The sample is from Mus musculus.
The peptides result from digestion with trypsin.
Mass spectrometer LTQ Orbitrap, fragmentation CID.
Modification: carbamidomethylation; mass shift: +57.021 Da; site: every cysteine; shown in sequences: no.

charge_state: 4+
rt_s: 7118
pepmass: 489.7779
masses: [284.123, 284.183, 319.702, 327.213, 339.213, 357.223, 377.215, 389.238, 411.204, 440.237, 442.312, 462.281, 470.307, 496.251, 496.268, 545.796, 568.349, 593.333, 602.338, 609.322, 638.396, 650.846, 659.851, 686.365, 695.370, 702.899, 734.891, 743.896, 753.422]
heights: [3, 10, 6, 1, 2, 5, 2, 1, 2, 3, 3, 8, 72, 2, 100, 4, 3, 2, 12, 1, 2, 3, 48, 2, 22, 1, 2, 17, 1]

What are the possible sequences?
* RLSLPADIRIPDGYLEK: confident, 99%

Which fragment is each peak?
284.123 internal PAD, 284.183 b5^2, 319.702 b6^2, 339.213 b3-18, 357.223 b3, 377.215 b7^2, 389.238 y3, 411.204 y7^2, 440.237 y11^3, 442.312 a4, 470.307 b4, 496.268 y13^3, 545.796 y9^2, 568.349 b10^2, 593.333 y10-18^2, 602.338 y10^2, 609.322 y5, 638.396 b6, 650.846 y11-18^2, 659.851 y11^2, 686.365 y12-18^2, 695.370 y12^2, 702.899 b13^2, 734.891 y13-18^2, 743.896 y13^2, 753.422 b7

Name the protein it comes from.
Cyclin-dependent kinase 17 (Cdk17, Q8K0D0), residues 144 to 160.

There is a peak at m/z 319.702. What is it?
The peak at m/z 319.702 is b6^2: the first 6 residues (RLSLPA), charge 2+.

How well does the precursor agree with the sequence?
The calculated m/z is 489.7783, so the error is -0.8 ppm.